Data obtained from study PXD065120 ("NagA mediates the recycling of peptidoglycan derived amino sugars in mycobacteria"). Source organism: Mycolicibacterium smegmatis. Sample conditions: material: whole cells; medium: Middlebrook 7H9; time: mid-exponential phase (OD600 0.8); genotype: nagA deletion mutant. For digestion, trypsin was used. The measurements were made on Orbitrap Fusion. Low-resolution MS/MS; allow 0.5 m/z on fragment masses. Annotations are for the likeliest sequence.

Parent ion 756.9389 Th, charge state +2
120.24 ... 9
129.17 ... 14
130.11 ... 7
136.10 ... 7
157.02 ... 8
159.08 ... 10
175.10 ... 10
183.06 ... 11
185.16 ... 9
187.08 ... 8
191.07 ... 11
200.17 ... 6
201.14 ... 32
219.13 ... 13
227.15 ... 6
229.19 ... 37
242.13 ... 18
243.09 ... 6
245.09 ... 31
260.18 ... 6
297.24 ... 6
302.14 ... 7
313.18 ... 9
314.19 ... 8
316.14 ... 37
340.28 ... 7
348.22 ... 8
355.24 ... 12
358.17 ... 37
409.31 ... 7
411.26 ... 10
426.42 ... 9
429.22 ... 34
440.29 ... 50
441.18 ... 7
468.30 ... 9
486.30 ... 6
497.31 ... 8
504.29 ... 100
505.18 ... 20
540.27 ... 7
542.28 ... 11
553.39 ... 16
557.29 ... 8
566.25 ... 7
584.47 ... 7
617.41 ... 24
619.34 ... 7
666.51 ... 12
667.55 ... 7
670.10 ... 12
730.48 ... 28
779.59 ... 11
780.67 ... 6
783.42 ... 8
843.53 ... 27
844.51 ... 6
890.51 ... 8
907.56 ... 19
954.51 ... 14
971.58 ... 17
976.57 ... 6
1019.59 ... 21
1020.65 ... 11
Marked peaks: 260.18: y2, 504.29: y4, 617.41: y5, 730.48: y6, 843.53: y7, 971.58: y8, 229.19: b2, 358.17: b3, 429.22: b4, 542.28: b5, 783.42: b7, 129.17: y1-18, 242.13: y2-18, 340.28: b3-18, 411.26: b4-18, 201.14: a2, 505.18: y4 isotope, 844.51: y7 isotope
Sequence: LDEALQIILPM[+15.9949]LK (secure)
Formula: C69H121N15O20S | Calculated mass: 1511.8633 Da | Error: -0.0 ppm | Intensity explained: 46% | Source protein: Luciferase-like oxidoreductase (MSMEI_3535, I7FMR4) | Residues: 138-150 | Taxon: Mycolicibacterium smegmatis | Precursor neutral mass: 1511.863 Da